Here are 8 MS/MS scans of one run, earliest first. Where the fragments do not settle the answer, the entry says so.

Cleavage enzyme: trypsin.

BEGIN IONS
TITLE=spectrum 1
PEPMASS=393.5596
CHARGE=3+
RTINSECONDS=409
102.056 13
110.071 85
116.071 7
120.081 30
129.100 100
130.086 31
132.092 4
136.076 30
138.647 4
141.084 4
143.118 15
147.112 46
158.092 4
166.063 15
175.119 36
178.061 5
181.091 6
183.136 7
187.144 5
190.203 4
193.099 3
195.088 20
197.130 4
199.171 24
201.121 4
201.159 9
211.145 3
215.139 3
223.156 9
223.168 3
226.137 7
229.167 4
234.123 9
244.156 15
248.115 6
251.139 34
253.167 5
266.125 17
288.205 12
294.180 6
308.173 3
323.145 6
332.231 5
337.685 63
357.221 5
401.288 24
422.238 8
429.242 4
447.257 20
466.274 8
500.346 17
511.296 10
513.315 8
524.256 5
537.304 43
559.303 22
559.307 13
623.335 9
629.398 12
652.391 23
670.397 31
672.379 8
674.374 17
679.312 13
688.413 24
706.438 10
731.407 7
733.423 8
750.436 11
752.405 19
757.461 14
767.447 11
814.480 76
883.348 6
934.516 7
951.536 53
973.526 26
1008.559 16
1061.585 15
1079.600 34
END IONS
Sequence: VAGHGQEVLIR
How sure: 0.99
Competing matches: none in contention
Share of listed intensity explained: 33%
Backbone bonds with an ion: 10 of 10
Fragment annotation:
102.056: E immonium
110.071: H immonium
143.118: a2
158.092: y1-NH3
175.119: y1
266.125: int(AGH)
288.205: y2
323.145: int(HGQ)
401.288: y3
629.398: y5
679.312: b7
757.461: y6
814.480: y7
934.516: y8-NH3
951.536: y8
1008.559: y9
1061.585: y10-H2O
1079.600: y10

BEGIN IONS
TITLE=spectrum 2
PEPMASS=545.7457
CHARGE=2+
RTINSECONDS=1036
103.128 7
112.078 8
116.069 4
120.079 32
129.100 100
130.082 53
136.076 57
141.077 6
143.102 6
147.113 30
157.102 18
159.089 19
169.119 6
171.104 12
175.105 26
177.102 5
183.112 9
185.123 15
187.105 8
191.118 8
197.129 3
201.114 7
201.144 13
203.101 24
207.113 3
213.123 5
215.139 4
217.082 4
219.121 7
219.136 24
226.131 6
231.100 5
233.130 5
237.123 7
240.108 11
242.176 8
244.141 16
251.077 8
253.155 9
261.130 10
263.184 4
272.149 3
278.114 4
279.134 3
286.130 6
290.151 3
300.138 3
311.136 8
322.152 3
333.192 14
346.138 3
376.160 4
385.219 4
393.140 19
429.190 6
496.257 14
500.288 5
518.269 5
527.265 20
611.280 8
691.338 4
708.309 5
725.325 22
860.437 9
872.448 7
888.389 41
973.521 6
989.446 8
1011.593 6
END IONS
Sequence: TTYNDYWK
How sure: 0.99
Competing matches: none in contention
Share of listed intensity explained: 33%
Backbone bonds with an ion: 7 of 7
Fragment annotation:
136.076: Y immonium
147.113: y1
159.089: W immonium
175.105: a2
203.101: b2
333.192: y2
393.140: int(YND)
496.257: y3
611.280: y4
725.325: y5
888.389: y6
989.446: y7

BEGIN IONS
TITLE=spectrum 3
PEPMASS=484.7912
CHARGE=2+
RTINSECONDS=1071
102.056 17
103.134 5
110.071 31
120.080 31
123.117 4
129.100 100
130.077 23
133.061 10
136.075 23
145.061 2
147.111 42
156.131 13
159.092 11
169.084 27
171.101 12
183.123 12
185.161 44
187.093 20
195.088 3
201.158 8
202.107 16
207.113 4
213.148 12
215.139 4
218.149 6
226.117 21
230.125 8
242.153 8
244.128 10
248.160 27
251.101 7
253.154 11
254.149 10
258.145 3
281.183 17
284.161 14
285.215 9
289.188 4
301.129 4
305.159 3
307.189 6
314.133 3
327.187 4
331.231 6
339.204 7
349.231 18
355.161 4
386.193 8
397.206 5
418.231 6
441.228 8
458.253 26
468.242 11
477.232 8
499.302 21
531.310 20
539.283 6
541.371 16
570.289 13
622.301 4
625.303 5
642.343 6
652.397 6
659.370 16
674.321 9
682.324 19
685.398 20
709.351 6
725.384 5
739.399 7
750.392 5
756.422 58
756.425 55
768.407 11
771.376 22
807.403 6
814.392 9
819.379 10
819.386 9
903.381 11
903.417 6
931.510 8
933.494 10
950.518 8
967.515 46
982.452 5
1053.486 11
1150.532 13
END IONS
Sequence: VLPQLEAAK
How sure: 0.90
Competing matches: none in contention
Share of listed intensity explained: 23%
Backbone bonds with an ion: 7 of 8
Fragment annotation:
102.056: E immonium
129.100: y1-H2O
147.111: y1
218.149: y2
289.188: y3
418.231: y4
531.310: y5
642.343: y6-NH3
659.370: y6
739.399: y7-NH3
756.425: y7

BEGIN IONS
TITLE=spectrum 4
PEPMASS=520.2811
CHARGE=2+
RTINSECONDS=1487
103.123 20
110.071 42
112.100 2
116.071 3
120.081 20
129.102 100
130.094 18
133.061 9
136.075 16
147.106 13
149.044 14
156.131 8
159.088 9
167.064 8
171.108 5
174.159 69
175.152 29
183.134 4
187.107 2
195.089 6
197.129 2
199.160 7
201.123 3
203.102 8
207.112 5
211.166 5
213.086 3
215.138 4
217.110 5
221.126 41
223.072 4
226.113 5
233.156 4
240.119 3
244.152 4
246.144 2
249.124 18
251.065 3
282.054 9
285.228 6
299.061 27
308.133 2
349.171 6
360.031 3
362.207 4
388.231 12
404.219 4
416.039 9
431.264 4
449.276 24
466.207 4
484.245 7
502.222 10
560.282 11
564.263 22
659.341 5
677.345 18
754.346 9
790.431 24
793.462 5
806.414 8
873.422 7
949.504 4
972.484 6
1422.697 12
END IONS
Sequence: TFLISGASDK as its M+1 isotope
How sure: 0.60
Competing matches: anything else - 0.40
Fragment annotation:
120.081: F immonium
129.102: y1-H2O
221.126: a2
249.124: b2
349.171: y3
362.207: b3
564.263: y6
659.341: y7-H2O
677.345: y7
790.431: y8

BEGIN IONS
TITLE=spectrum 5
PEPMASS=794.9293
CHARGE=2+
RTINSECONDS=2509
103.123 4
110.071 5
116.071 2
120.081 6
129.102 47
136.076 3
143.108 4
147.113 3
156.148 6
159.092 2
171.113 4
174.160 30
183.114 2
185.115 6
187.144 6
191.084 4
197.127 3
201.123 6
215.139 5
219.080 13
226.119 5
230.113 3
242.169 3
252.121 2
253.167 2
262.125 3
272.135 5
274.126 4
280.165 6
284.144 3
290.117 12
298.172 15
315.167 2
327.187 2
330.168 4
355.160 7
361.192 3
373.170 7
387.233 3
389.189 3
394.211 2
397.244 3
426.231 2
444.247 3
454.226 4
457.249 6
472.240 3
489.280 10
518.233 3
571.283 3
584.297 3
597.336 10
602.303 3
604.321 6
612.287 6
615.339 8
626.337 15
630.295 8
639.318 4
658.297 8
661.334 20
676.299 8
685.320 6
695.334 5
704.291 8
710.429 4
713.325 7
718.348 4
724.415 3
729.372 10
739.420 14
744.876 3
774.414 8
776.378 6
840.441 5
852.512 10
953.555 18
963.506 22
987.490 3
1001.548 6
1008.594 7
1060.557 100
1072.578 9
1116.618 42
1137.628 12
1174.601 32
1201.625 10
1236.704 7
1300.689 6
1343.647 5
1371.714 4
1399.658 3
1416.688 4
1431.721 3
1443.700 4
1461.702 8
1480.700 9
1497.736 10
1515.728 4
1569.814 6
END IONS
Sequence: VGDTVYTLLHGASVR as its M+1 isotope
How sure: 0.99
Competing matches: none in contention
Share of listed intensity explained: 24%
Backbone bonds with an ion: 7 of 14
Fragment annotation:
110.071: H immonium
129.102: a2
136.076: Y immonium
315.167: int(GASV)
355.160: b4-H2O
373.170: b4
444.247: a5
454.226: b5-H2O
472.240: b5
489.280: y5
626.337: y6
718.348: b7-H2O
739.420: y7
852.512: y8
953.555: y9
1116.618: y10

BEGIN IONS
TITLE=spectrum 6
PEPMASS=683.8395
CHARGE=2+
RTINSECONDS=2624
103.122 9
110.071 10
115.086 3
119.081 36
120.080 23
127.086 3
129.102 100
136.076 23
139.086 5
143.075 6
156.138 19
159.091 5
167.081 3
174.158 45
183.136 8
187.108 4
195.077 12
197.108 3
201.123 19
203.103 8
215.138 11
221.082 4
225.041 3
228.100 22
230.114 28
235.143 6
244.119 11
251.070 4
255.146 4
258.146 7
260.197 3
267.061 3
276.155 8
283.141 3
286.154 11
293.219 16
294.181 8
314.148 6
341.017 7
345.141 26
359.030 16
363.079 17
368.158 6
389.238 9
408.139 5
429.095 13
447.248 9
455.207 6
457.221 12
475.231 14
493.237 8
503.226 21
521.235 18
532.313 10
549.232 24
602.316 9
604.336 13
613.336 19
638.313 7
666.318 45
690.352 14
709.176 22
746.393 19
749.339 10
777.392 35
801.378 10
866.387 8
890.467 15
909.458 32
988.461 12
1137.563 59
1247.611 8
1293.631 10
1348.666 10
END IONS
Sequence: TQDLYDELIEK
How sure: 0.99
Competing matches: none in contention
Share of listed intensity explained: 30%
Backbone bonds with an ion: 6 of 10
Fragment annotation:
129.102: y1-H2O
136.076: Y immonium
230.114: b2
258.146: y2-H2O
276.155: y2
345.141: b3
389.238: y3
408.139: int(YDE)
746.393: y6
909.458: y7
1137.563: y9
1247.611: y10-H2O

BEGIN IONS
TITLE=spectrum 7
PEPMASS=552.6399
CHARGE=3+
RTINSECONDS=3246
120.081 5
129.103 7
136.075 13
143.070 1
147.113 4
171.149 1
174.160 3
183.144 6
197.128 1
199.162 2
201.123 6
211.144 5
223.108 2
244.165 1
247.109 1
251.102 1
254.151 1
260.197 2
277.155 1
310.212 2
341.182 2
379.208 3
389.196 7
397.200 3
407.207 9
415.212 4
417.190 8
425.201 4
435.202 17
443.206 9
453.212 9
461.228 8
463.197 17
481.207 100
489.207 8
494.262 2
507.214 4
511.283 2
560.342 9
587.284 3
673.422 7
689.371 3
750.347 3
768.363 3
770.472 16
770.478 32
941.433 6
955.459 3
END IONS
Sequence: YSGTLYTVPLVNSLK as its M+1 isotope
How sure: 0.90
Competing matches: none in contention
Share of listed intensity explained: 22%
Backbone bonds with an ion: 6 of 14
Fragment annotation:
129.103: y1-H2O
136.075: Y immonium
147.113: y1
223.108: a2
251.102: b2
260.197: y2
560.342: y5
673.422: y6
768.363: b7-H2O
770.478: y7

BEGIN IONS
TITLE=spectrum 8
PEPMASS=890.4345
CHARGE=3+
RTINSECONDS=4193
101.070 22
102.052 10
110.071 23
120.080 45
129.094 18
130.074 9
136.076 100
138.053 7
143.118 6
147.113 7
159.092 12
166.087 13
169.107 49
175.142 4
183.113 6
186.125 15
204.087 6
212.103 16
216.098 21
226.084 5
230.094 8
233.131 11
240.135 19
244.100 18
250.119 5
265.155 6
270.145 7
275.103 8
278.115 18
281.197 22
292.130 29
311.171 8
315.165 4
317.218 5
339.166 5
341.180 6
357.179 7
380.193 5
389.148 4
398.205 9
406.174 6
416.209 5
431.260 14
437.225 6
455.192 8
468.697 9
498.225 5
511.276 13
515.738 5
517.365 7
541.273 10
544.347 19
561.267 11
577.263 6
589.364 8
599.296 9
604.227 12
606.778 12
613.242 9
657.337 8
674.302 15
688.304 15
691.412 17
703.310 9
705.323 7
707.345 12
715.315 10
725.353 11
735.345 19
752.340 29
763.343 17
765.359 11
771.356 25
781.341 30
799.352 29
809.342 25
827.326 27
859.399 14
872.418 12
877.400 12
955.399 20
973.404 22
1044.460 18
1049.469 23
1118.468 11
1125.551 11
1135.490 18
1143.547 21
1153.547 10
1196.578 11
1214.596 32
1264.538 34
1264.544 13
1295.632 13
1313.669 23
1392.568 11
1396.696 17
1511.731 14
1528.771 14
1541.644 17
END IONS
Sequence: ENLFFNHQLAVTNPVSNYTTNVF
How sure: 0.90
Competing matches: none in contention
Share of listed intensity explained: 29%
Backbone bonds with an ion: 8 of 22
Fragment annotation:
101.070: Q immonium
110.071: H immonium
120.080: F immonium
136.076: Y immonium
166.087: y1
216.098: a2
226.084: b2-H2O
265.155: y2
311.171: int(NPV)
315.165: int(VTN)
339.166: b3-H2O
357.179: b3
398.205: int(NPVS)
515.738: b8^2+
561.267: int(PVSNY)
599.296: b10-NH3^2+
657.337: b11^2+
765.359: b6
1125.551: b9-H2O
1196.578: b10-H2O
1214.596: b10
1313.669: b11
1396.696: b12-H2O
1511.731: b13-NH3
1528.771: b13